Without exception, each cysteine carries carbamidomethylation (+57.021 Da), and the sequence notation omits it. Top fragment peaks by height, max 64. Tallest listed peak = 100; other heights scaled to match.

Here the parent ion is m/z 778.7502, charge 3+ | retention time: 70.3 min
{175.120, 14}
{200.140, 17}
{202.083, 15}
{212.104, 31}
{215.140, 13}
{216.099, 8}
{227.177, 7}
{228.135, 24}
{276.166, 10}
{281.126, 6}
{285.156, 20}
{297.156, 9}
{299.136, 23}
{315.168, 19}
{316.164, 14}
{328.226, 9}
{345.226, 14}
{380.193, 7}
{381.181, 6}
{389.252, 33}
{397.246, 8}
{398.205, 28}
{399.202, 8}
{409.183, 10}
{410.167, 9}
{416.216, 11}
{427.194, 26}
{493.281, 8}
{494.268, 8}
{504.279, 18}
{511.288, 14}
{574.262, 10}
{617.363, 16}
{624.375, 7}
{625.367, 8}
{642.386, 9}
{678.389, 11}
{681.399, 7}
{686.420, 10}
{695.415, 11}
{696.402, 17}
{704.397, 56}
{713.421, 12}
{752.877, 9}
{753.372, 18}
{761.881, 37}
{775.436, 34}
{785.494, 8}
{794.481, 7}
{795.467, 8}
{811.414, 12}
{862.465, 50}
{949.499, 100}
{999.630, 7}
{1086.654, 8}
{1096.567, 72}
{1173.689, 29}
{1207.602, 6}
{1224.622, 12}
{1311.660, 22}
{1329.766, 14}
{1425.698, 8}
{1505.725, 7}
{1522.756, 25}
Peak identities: 175.12 [y1], 276.17 [y2], 389.25 [y3], 504.28 [y4], 617.36 [y5], 704.40 [y6], 775.44 [y7], 862.47 [y8], 949.50 [y9], 1096.57 [y10], 1224.62 [y11], 1311.66 [y12], 1425.70 [y13], 1522.76 [y14], 761.88 [y14(2+)], 811.41 [y15(2+)], 202.08 [b2], 315.17 [b3], 416.22 [b4], 642.39 [b6], 713.42 [b7], 1207.60 [y11-NH3], 1505.73 [y14-NH3], 752.88 [y14-H2O(2+)], 753.37 [y14-NH3(2+)], 297.16 [b3-H2O], 398.21 [b4-H2O], 511.29 [b5-H2O], 624.38 [b6-H2O], 695.42 [b7-H2O], 794.48 [b8-H2O], 795.47 [b8-NH3], 212.10 [internal PN], 215.14 [internal LT], 216.10 [internal SQ], 227.18 [internal LL], 281.13 [internal PNS-H2O], 299.14 [internal PNS], 328.23 [internal LTL], 427.19 [internal PNSQ], 574.26 [internal PNSQF]
Rank 1: NSLTLLAVPNSQFSSASLDLTR (confidence 99%)
Molecular formula: C101H168N28O35
Calculated monoisotopic mass: 2333.2227 Da
Matched intensity: 75%
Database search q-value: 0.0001

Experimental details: Apoplastic fluid or o-chlorophenol-extracted culture medium proteins (or gel pieces) reduced with TCEP, alkylated, Lys-C/trypsin digested, C18 desalted; flagellin digests extracted without trypsin. Nano-LC C18, Q Exactive DDA, HCD top10. Conditions of this sample: organism: Arabidopsis thaliana; strain: Columbia; material: submerged culture medium; genotype: wild type; medium: B5 liquid medium with 1% sucrose; extract: Lys-C/trypsin digest. Proteins were subjected to digestion with trypsin. Fragmentation by HCD; spectra measured on Q Exactive.